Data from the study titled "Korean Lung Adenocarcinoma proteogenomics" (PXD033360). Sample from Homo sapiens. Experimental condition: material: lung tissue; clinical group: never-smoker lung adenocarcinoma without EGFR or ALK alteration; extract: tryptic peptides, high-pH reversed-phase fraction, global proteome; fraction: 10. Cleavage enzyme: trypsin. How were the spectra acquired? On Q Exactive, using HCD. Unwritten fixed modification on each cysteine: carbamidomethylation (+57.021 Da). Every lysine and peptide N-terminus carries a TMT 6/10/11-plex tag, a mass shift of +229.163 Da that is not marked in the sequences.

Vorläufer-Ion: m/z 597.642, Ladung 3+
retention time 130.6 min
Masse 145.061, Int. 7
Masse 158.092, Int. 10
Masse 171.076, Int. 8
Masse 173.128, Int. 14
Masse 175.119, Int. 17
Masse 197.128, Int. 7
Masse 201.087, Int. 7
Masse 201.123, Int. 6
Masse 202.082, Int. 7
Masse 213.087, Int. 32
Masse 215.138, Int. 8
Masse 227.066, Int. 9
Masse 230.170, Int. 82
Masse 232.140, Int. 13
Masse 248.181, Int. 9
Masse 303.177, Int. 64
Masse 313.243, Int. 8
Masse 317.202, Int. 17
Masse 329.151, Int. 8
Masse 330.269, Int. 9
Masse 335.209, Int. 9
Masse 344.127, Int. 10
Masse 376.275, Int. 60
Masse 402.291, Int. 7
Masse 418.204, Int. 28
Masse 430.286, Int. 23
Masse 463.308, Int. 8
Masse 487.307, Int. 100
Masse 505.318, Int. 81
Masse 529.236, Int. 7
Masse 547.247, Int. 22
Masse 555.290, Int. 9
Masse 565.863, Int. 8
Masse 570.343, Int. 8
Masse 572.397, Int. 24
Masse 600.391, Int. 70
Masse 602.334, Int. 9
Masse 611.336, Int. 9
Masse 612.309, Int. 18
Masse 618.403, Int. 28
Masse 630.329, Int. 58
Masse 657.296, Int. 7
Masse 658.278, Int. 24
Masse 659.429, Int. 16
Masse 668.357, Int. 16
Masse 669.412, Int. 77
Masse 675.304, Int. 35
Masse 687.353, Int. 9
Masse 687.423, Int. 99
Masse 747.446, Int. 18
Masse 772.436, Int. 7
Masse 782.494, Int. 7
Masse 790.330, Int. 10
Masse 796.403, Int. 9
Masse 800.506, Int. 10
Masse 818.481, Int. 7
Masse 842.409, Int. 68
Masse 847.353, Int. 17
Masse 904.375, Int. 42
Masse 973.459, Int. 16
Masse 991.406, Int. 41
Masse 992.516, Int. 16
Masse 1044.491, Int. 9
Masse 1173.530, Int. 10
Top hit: SLGLSLSGGDQEDAGR, 0.99
Monoisotopic mass: 1789.9009 Da
Share of listed intensity explained: 60%
Species: Homo sapiens
Observed mass: 1789.904 Da
Residues the ladder does not order: none
Annotation:
Masse 145.061, Int. 7 "internal-SG"
Masse 158.092, Int. 10 "y1-NH3"
Masse 171.076, Int. 8 "?"
Masse 173.128, Int. 14 "internal-LS-CO"
Masse 175.119, Int. 17 "y1"
Masse 197.128, Int. 7 "?"
Masse 201.087, Int. 7 "?"
Masse 201.123, Int. 6 "internal-LS"
Masse 202.082, Int. 7 "internal-SGG"
Masse 213.087, Int. 32 "?"
Masse 215.138, Int. 8 "?"
Masse 227.066, Int. 9 "?"
Masse 230.170, Int. 82 "whole tag"
Masse 232.140, Int. 13 "y2"
Masse 248.181, Int. 9 "?"
Masse 303.177, Int. 64 "y3"
Masse 313.243, Int. 8 "?"
Masse 317.202, Int. 17 "b1"
Masse 329.151, Int. 8 "y6-H2O 2+"
Masse 330.269, Int. 9 "?"
Masse 335.209, Int. 9 "?"
Masse 344.127, Int. 10 "?"
Masse 376.275, Int. 60 "?"
Masse 402.291, Int. 7 "a2"
Masse 418.204, Int. 28 "y4"
Masse 430.286, Int. 23 "b2"
Masse 463.308, Int. 8 "?"
Masse 487.307, Int. 100 "b3"
Masse 505.318, Int. 81 "?"
Masse 529.236, Int. 7 "y5-H2O"
Masse 547.247, Int. 22 "y5"
Masse 555.290, Int. 9 "?"
Masse 565.863, Int. 8 "?"
Masse 570.343, Int. 8 "?"
Masse 572.397, Int. 24 "a4"
Masse 600.391, Int. 70 "b4"
Masse 602.334, Int. 9 "?"
Masse 611.336, Int. 9 "?"
Masse 612.309, Int. 18 "?"
Masse 618.403, Int. 28 "?"
Masse 630.329, Int. 58 "?"
Masse 657.296, Int. 7 "y6-H2O"
Masse 658.278, Int. 24 "y6-NH3"
Masse 659.429, Int. 16 "a5"
Masse 668.357, Int. 16 "?"
Masse 669.412, Int. 77 "b5-H2O"
Masse 675.304, Int. 35 "y6"
Masse 687.353, Int. 9 "?"
Masse 687.423, Int. 99 "b5"
Masse 747.446, Int. 18 "?"
Masse 772.436, Int. 7 "?"
Masse 782.494, Int. 7 "b6-H2O"
Masse 790.330, Int. 10 "y7"
Masse 796.403, Int. 9 "?"
Masse 800.506, Int. 10 "b6"
Masse 818.481, Int. 7 "?"
Masse 842.409, Int. 68 "?"
Masse 847.353, Int. 17 "y8"
Masse 904.375, Int. 42 "y9"
Masse 973.459, Int. 16 "?"
Masse 991.406, Int. 41 "y10"
Masse 992.516, Int. 16 "?"
Masse 1044.491, Int. 9 "?"
Masse 1173.530, Int. 10 "?"